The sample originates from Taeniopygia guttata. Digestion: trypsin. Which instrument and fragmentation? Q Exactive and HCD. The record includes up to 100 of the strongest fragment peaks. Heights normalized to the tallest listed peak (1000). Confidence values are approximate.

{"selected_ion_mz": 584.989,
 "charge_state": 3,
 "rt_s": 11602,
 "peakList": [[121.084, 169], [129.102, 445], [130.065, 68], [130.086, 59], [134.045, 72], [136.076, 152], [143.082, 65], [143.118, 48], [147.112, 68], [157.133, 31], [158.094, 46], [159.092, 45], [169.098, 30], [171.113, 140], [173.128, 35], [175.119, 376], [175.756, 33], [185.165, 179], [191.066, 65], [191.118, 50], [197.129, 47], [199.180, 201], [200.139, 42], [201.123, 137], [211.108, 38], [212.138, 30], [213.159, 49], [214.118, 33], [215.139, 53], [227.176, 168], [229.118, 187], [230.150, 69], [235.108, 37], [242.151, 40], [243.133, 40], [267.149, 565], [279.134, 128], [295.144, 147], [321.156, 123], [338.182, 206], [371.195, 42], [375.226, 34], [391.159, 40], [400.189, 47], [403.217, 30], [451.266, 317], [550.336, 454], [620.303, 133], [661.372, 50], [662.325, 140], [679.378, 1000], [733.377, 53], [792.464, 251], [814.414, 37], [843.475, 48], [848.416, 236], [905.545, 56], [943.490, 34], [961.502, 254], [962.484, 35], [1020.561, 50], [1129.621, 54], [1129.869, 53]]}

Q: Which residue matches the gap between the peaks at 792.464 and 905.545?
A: The separation is 113.081, consistent with leucine or isoleucine (L/I) at residue mass 113.084.

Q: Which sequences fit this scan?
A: TKQDFIDLIEVIYR
How sure: 98%
Alternative assignments: none in contention

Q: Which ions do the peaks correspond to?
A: 175.119 = y1 +R | 338.182 = y2 +Y | 451.266 = y3 +I | 550.336 = y4 +V | 679.378 = y5 +E | 792.464 = y6 +I | 905.545 = y7 +L | 230.150 = b2 +TK | 620.303 = b5 +QDF | 848.416 = b7 +ID | 961.502 = b8 +L | 158.094 = y1-17 | 321.156 = y2-17 | 661.372 = y5-18 | 212.138 = b2-18 | 943.490 = b8-18 | 185.165 = int. VI-28 | 199.180 = int. LI-28 | 201.123 = int. ID-28 | 213.159 = int. VI | 215.139 = int. IE-28 | 227.176 = int. LI | 229.118 = int. ID | 243.133 = int. IE | 391.159 = int. QDF | 136.076 = immonium Y

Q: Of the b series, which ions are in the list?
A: b2, b5, b7 and b8.